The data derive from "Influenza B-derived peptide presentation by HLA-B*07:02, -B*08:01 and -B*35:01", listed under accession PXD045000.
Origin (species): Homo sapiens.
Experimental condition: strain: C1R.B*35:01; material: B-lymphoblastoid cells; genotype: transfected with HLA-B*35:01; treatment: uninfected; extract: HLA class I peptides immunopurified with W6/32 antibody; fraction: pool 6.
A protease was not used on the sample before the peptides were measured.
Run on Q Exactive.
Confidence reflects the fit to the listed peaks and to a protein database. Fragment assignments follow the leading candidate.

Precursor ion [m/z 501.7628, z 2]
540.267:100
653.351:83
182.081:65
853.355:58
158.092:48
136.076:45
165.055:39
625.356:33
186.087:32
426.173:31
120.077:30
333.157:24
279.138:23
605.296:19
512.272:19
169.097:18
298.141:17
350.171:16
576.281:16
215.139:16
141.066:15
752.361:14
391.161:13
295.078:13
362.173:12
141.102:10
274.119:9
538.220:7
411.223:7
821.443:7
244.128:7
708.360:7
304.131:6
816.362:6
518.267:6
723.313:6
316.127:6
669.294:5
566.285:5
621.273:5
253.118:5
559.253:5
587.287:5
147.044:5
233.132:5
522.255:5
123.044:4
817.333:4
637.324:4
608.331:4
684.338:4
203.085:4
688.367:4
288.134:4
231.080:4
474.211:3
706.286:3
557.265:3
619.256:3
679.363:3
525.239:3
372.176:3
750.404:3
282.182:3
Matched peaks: 136.08 -> imm Y, 182.08 -> y1, 253.12 -> y2, 282.18 -> b3, 298.14 -> int(PAE), 350.17 -> y3, 372.18 -> int(EEI), 411.22 -> b4, 512.27 -> a5, 522.26 -> b5-H2O, 540.27 -> b5, 625.36 -> a6, 637.32 -> int(PAEEIP), 653.35 -> b6, 750.40 -> b7, 821.44 -> b8
Suggested sequence: IPAEEIPAY
Posterior probability: 0.99
Modified residues: none
Chemical formula: C47H71N9O15
Precursor error: +4.1 ppm
Intensity explained: 42%
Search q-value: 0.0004
Protein: TRPM8 channel-associated factor 1 (TCAF1, Q9Y4C2)
Taxon: Homo sapiens
Precursor neutral mass: 1001.511 Da